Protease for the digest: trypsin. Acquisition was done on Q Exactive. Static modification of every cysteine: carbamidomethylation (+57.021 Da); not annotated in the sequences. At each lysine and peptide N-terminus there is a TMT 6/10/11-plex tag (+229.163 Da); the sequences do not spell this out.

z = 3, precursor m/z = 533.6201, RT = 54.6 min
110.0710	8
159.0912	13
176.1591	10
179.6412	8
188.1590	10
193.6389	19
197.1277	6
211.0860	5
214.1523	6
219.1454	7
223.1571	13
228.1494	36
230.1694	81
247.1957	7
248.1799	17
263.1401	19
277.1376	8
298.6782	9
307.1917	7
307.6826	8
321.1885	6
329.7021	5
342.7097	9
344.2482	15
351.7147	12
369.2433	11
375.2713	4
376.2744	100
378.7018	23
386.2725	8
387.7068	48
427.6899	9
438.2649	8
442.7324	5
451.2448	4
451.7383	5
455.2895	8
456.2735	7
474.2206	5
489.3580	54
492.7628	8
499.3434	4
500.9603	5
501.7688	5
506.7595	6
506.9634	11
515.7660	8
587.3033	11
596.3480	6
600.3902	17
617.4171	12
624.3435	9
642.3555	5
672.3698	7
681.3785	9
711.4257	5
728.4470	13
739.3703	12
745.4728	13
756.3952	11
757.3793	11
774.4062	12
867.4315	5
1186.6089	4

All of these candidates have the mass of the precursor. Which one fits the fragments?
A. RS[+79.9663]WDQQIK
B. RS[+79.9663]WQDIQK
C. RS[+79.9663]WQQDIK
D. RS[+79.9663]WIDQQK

Candidate A: RS[+79.9663]WDQQIK. Matched b and y ion counts: 8 for A, 5 for B, 5 for C and 4 for D.

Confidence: secure, 99%
Labelled peaks: y1 = 376.2744, whole tag = 230.1694, y2 = 489.3580, b2-H3PO4++ = 228.1494, b4-H3PO4++ = 378.7018, b1++ = 193.6389, y3-NH3 = 600.3902, y4-NH3 = 728.4470, y4 = 745.4728, imm W = 159.0912, y3 = 617.4171, b4-H3PO4 = 756.3952, b4++ = 427.6899, b1 = 386.2725, b2++ = 277.1376, b2-H3PO4 = 455.2895, b3-H3PO4++ = 321.1885, b6-H3PO4++ = 506.7595, prec-H3PO4+++ = 500.9603, b5-H3PO4++ = 442.7324